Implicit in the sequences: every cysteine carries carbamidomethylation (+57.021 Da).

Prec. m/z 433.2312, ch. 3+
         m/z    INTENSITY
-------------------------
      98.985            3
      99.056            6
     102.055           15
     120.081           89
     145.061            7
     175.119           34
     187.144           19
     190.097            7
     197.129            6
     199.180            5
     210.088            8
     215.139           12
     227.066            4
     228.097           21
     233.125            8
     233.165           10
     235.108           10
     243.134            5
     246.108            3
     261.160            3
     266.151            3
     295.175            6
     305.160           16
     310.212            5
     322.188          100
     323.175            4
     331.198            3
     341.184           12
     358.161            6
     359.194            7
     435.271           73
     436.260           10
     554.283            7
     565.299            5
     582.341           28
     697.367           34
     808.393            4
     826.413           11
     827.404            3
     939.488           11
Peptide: GSTLLEDFIFR 99%
PTMs: none
Chemical formula: C60H92N14O18
Mass error: +0.3 ppm
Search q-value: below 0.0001
Taxon: Sordaria macrospora
Observed mass: 1296.672 Da
Order not shown by the fragments: G1-S2
Ion assignments: E immonium 102.06, F immonium 120.08, b(2) 145.06, y(1) 175.12, internal TL-CO 187.14, internal TL-H2O 197.13, internal TL 215.14, b(3)-H2O 228.10, internal FI-CO 233.17, internal LE 243.13, b(3) 246.11, internal FI 261.16, y(2)-NH3 305.16, y(2) 322.19, a(4) 331.20, b(4)-H2O 341.18, internal LED 358.16, b(4) 359.19, y(3) 435.27, y(4) 582.34, y(5) 697.37, y(6)-H2O 808.39, y(6) 826.41, y(7) 939.49

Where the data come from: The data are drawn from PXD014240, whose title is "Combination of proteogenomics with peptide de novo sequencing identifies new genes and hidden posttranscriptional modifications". The sample comes from Sordaria macrospora. Proteogenomics study refining the genome annotation of the model fungus Sordaria macrospora by combining database searches, six-frame translation and de novo peptide sequencing. Wild-type mycelium was grown in different media (BMM, CM, SWG) and for different times (2 to 7 days) to cover developmental and physiological states, including detection of A-to-I RNA editing events. Cleavage enzyme: trypsin.